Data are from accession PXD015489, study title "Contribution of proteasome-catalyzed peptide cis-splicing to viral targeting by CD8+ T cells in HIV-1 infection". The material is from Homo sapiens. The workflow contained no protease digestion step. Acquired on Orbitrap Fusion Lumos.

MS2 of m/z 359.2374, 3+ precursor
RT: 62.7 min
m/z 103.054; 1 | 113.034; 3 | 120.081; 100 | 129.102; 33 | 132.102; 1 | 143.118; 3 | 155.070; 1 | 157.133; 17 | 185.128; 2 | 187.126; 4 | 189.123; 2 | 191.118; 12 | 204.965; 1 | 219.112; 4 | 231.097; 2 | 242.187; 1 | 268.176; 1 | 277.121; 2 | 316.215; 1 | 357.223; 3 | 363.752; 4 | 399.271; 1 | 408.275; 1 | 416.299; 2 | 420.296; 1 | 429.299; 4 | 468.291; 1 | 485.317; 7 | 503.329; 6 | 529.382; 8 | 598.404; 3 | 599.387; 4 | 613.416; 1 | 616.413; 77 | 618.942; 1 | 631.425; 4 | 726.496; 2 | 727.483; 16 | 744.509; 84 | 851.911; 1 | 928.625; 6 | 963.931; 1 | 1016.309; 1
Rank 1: FAIKSLRKL (99%)
Mods: none
Formula: C51H90N14O11
Bond coverage: 7 of 8
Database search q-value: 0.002
Taxon: Homo sapiens
Ion assignments: 120.081 imm F | 744.509 y6 | 616.413 y5 | 157.133 int(AI-CO) | 727.483 y6-NH3 | 191.118 a2 | 529.382 y4 | 485.317 int(KSLR) | 928.625 y8 | 219.112 b2 | 599.387 y5-NH3 | 363.752 y6-H2O²⁺ | 429.299 y7²⁺ | 598.404 y5-H2O | 357.223 int(SLR) | 726.496 y6-H2O | 416.299 y3 | 185.128 int(AI) | 132.102 y1 | 420.296 y7-H2O²⁺ | 399.271 y3-NH3 | 242.187 y2-H2O